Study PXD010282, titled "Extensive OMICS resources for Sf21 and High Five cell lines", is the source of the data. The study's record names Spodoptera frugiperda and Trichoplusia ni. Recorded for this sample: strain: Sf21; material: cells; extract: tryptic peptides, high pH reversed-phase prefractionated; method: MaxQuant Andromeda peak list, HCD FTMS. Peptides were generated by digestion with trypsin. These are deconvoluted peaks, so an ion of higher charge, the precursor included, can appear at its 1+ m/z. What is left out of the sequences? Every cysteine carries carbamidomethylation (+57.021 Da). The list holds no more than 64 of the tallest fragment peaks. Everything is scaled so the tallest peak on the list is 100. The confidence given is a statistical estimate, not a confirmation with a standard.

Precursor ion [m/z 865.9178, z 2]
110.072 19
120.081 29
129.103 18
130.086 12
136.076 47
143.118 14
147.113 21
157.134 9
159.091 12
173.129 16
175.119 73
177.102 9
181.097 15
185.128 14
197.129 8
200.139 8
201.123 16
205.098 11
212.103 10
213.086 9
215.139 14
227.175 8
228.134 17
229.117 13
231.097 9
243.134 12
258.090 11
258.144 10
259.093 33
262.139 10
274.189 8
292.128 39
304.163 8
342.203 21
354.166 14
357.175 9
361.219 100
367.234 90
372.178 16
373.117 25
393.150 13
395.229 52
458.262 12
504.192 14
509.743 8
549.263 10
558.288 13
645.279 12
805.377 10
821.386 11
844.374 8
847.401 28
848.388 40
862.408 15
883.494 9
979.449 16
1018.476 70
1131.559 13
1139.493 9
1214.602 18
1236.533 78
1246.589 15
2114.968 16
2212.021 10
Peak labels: 110.072 H immonium, 136.076 Y immonium, 175.119 y1, 231.097 a2, 259.093 b2, 342.203 int(LLD), 354.166 b3-H2O, 372.178 b3, 509.743 y8++, 645.279 y5, 1018.476 y8, 1131.559 y9, 1246.589 y10
Candidate: EELLDIPLYHSMDR
Assignment confidence: 0.90
Elemental formula: C76H119N19O25S | Calculated monoisotopic mass: 1729.8345 Da | Cleavages seen: 7 of 13 | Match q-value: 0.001